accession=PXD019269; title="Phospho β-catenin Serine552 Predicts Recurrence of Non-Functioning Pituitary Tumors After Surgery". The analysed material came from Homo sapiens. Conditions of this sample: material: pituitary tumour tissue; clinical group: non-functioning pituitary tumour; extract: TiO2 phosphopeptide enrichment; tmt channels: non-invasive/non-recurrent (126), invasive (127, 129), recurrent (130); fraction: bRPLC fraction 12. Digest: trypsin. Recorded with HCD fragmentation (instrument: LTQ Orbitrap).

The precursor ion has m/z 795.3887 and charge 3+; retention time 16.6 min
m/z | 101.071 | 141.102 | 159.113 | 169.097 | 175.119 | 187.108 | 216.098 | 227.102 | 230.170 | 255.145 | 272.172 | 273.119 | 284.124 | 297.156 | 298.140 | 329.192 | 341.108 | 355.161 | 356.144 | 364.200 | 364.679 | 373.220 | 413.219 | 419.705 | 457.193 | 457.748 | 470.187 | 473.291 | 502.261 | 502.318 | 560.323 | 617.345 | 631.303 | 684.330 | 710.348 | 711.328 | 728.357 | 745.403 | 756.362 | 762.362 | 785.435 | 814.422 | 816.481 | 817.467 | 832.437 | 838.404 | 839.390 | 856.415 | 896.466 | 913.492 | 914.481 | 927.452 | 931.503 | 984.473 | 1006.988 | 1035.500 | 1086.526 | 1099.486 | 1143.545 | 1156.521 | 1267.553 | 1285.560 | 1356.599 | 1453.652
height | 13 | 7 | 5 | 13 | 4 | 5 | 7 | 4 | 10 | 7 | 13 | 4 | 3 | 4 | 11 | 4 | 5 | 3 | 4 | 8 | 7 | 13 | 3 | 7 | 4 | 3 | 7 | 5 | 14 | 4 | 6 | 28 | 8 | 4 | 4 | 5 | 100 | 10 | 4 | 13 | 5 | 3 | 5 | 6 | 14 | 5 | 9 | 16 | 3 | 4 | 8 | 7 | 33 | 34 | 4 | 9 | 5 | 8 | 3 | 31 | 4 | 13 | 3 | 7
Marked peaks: {"175.119": "y1", "272.172": "y2", "373.220": "y3", "502.261": "y4", "631.303": "y5", "728.357": "y6", "364.679": "y6²⁺", "856.415": "y7", "927.452": "y8", "984.473": "y9", "1156.521": "y11", "1285.560": "y12", "1356.599": "y13", "1453.652": "y14", "1006.988": "y17²⁺", "1035.500": "y18²⁺", "762.362": "y20³⁺", "187.108": "b2", "816.481": "b6", "931.503": "b7", "255.145": "y2-NH3", "710.348": "y6-H2O", "711.328": "y6-NH3", "838.404": "y7-H2O", "839.390": "y7-NH3", "419.705": "y7-H2O²⁺", "1267.553": "y12-H2O", "169.097": "b2-H2O", "297.156": "b3-H2O", "298.140": "b3-NH3", "355.161": "b4-NH3", "913.492": "b7-H2O", "914.481": "b7-NH3", "756.362": "b14-NH3²⁺", "159.113": "a2", "216.098": "internal SQ", "227.102": "internal PE", "273.119": "internal SQG", "284.124": "internal DPA", "356.144": "internal PEE", "457.193": "internal PEET", "470.187": "internal PAEGD", "473.291": "internal K[+229.1629]D", "502.318": "internal GSK[+229.1629]", "560.323": "internal SK[+229.1629]D", "617.345": "internal GSK[+229.1629]D", "101.071": "immonium Q", "230.170": "intact tag"}
Possible peptides: {"VSQGSK[+229.1629]DPAEGDGAQPEETPR": 0.99}
Mods: a TMT 6/10/11-plex tag on K6; Bond coverage: 18 of 20; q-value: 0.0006; Order not fixed by the main ion series: S5-K6, G11-D12